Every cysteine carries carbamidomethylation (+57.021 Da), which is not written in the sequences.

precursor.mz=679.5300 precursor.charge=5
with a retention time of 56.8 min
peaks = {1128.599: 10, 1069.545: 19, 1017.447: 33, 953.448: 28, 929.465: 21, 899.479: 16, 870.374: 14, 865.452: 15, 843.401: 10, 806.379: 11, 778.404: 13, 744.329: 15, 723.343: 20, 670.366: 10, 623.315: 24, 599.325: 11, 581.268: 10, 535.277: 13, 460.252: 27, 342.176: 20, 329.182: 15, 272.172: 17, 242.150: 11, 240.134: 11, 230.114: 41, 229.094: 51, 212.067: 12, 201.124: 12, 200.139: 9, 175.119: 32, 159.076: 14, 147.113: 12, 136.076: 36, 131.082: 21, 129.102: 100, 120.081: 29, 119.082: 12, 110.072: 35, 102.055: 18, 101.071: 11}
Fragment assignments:
ion	m/z
immonium Q	101.071
immonium E	102.055
immonium H	110.072
immonium F	120.081
a2	131.082
immonium Y	136.076
b2	159.076
y1	175.119
int(AK)	200.139
int(QT)	230.114
b3-H2O	240.134
y4	460.252
y10^2	535.277
b6	581.268
y11^2	599.325
y5	623.315
y13^2	670.366
b7	744.329
y15^2	778.404
b8	843.401
y8	865.452
y18^2	929.465
y10	1069.545
Candidates, best first:
  SAVGHEYVAEVEKHSSQTDAAKGFGGKYGVER (prob. 0.90)
Formula: C147H225N43O50; Monoisotopic mass: 3392.6385 Da; Precursor error: -7.3 ppm; Intensity explained: 53%; Backbone bonds with an ion: 13 of 31; Protein match: Hematopoietic lineage cell-specific protein (HCLS1, P14317); Location: 97-128; Observed mass: 3392.614 Da; Residues whose order the peaks leave open: S1-A2, V3-E6, A9-H14, S15-Q17, T18-D19, G23-F24, G25-K27, G29-E31

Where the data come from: Organism: Homo sapiens. Sample conditions: material: peripheral blood mononuclear cells; treatment: inflammatory stimulation; extract: nuclear proteins; method: Q Exactive LC-MS/MS. Protein digestion was performed with trypsin. Fragmentation = HCD.